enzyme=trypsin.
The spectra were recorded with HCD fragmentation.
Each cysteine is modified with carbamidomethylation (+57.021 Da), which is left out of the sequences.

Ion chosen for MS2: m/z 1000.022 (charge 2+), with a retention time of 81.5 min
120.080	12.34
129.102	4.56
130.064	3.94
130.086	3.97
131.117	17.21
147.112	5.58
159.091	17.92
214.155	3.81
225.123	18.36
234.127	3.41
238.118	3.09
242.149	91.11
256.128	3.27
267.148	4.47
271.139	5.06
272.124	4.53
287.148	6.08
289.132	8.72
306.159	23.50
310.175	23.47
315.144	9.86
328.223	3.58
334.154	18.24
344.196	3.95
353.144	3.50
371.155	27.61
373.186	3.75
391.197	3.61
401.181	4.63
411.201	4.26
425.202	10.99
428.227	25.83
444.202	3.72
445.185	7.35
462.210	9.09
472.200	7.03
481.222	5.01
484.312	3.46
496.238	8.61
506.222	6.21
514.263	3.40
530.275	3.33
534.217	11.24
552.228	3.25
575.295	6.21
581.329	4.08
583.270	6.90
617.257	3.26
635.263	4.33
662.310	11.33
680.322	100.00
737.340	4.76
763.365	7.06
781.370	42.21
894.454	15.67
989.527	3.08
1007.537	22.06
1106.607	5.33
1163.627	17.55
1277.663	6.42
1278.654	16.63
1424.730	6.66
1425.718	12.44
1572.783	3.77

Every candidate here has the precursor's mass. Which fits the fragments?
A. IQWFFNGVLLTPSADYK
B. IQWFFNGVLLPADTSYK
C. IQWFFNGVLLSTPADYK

A; IQWFFNGVLLTPSADYK.

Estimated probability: 99%
Explained peaks: {"120.08": "imm(F)", "129.10": "y1-H2O", "130.09": "y1-NH3", "147.11": "y1", "159.09": "imm(W)", "214.16": "a2", "225.12": "b2-NH3", "238.12": "PSA-H2O internal", "242.15": "b2", "256.13": "PSA internal", "271.14": "NGV internal", "287.15": "QW-CO internal", "306.16": "WF-CO internal", "310.18": "y2", "315.14": "QW internal", "328.22": "LLT internal", "334.15": "WF internal", "371.16": "PSAD internal", "411.20": "b3-NH3", "425.20": "y3", "428.23": "b3", "462.21": "QWF internal", "481.22": "WFF internal", "496.24": "y4", "534.22": "PSADY internal", "575.30": "b4", "583.27": "y5", "662.31": "y6-H2O", "680.32": "y6", "763.37": "y7-H2O", "781.37": "y7", "894.45": "y8", "989.53": "y9-H2O", "1007.54": "y9", "1106.61": "y10", "1163.63": "y11", "1277.66": "y12", "1424.73": "y13"}